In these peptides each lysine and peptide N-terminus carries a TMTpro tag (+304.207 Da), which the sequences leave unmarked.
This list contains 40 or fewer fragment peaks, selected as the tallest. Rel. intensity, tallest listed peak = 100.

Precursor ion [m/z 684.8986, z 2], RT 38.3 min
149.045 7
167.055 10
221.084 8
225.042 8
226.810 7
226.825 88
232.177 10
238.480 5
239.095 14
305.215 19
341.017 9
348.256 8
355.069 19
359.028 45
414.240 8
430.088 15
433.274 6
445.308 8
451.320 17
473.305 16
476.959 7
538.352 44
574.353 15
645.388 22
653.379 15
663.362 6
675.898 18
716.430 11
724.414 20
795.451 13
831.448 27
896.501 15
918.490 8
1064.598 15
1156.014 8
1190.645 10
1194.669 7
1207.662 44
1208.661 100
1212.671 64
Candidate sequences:
* PATAADSK (prob. 0.90)
PTMs: only the fixed ones | Share of listed intensity explained: 34% | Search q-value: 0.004 | Order taken from the database: P1-A2
Fragment matches:
| m/z | ion |
|---|---|
| 451.32 | y1 +K |
| 538.35 | y2 +S |
| 653.38 | y3 +D |
| 724.41 | y4 +A |
| 795.45 | y5 +A |
| 896.50 | y6 +T |
| 473.31 | b2 +PA |
| 574.35 | b3 +T |
| 645.39 | b4 +A |
| 716.43 | b5 +A |
| 831.45 | b6 +D |
| 918.49 | b7 +S |
| 445.31 | a2 |
| 675.90 | parent-H2O²⁺ |
| 305.22 | tag ion |

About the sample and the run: The digest was prepared with trypsin. The instrument in this experiment was Orbitrap Fusion Lumos.